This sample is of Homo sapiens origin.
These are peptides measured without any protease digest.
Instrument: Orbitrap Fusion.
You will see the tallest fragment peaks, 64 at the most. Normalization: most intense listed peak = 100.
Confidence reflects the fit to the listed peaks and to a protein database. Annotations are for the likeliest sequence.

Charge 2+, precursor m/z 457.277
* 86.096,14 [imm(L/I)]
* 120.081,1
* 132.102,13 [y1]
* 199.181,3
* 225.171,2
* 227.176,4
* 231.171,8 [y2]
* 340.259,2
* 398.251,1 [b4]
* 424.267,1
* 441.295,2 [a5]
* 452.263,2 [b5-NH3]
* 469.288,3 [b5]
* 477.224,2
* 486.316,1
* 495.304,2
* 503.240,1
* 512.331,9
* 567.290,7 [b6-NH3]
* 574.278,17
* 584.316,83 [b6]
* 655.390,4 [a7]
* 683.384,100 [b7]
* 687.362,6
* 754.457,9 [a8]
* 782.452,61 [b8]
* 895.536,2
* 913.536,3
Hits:
#1 RLAGADVVL (99%)
PTMs: none
Monoisotopic mass: 912.5393 Da
Intensity explained: 84%
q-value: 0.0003
Protein match: Multifunctional protein CAD (CAD, P27708)
Organism: Homo sapiens
Precursor neutral mass: 912.539 Da
Residues whose order the peaks leave open: R1-G4